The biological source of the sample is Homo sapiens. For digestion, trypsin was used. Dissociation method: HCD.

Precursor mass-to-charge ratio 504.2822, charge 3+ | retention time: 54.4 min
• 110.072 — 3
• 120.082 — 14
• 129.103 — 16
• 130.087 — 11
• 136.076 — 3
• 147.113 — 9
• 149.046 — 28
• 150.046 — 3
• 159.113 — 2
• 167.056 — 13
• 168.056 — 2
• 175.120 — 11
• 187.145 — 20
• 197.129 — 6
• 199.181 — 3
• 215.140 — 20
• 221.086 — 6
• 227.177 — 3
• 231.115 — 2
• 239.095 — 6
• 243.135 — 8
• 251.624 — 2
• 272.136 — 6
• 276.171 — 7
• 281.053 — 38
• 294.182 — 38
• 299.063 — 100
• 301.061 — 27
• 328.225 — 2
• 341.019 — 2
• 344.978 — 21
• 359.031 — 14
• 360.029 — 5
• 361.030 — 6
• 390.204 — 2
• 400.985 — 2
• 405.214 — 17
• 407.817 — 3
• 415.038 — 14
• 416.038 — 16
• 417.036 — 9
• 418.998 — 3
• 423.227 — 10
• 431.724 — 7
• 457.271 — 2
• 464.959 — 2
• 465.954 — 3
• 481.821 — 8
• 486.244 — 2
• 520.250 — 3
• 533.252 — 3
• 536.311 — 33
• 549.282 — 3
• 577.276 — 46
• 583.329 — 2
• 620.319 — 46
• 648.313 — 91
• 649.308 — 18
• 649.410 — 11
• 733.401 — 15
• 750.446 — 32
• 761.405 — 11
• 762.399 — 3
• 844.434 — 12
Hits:
#1 RDFTGAITLLEFK (0.99)
Monoisotopic mass: 1509.8191 Da
Precursor mass error: +3.7 ppm
Share of listed intensity explained: 49%
Protein match: Intraflagellar transport protein 56 (IFT56, A0AVF1)
Protein positions: 37-49
Observed mass: 1509.825 Da
Order taken from the database: R1-D2, F3-T4
Fragment matches:
| m/z | ion |
|---|---|
| 147.113 | y1 |
| 294.182 | y2 |
| 423.227 | y3 |
| 536.311 | y4 |
| 750.446 | y6 |
| 272.136 | b2 |
| 520.250 | b4 |
| 577.276 | b5 |
| 648.313 | b6 |
| 761.405 | b7 |
| 431.724 | b8^2 |
| 129.103 | y1-18 |
| 130.087 | y1-17 |
| 276.171 | y2-18 |
| 405.214 | y3-18 |
| 251.624 | b4-18^2 |
| 844.434 | b8-18 |
| 549.282 | a5 |
| 620.319 | a6 |
| 733.401 | a7 |
| 328.225 | int(ITL) |
| 390.204 | int(LEF) |
| 457.271 | int(TLLE) |
| 120.082 | immonium F |